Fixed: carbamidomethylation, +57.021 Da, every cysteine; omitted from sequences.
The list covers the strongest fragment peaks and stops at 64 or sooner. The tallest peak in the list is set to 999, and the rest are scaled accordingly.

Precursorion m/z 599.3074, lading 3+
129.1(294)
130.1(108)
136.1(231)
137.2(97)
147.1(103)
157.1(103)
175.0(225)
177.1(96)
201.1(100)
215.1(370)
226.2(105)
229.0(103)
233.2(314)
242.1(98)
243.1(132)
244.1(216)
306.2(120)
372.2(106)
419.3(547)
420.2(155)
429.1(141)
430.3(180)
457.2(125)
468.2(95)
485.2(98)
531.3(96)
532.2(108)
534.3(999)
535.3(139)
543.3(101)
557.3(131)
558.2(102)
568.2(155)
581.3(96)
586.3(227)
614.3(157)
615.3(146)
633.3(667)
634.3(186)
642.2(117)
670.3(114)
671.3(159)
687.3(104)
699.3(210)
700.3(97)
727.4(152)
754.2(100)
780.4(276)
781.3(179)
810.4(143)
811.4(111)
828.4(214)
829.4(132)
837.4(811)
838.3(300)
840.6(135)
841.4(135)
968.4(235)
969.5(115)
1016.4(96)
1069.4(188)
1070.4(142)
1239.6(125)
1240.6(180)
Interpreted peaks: 175.0 y1, 306.2 y2, 419.3 y3, 534.3 y4, 633.3 y5, 780.4 y6, 837.4 y7, 968.4 y8, 485.2 y8^2, 1069.4 y9, 1239.6 y11, 243.1 b2, 429.1 b4, 557.3 b5, 614.3 b6, 727.4 b7, 828.4 b8, 1016.4 b10, 157.1 y1-H2O, 810.4 b8-H2O, 215.1 a2, 586.3 a6, 699.3 a7, 420.2 y3 13C, 634.3 y5 13C, 781.3 y6 13C, 829.4 b8 13C, 838.3 y7 13C, 969.5 y8 13C, 1070.4 y9 13C
What it could be:
  LEGEKGITMGFVDLMR - 99%
PTMs: none | Precursor mass error: -0.3 ppm | Intensity explained: 62% | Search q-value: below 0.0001 | Order not shown by the fragments: L1-E2, G3-E4

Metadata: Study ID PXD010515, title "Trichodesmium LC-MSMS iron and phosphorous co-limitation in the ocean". The sample originates from Trichodesmium erythraeum IMS101. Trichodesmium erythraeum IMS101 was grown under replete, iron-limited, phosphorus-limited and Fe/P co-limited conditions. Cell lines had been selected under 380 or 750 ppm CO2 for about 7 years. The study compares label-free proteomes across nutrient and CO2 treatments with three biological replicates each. Sample conditions: strain: IMS101. Enzyme: trypsin. Mass spectrometer used: Orbitrap Fusion. The fragment scans are low resolution (about ±0.5 m/z).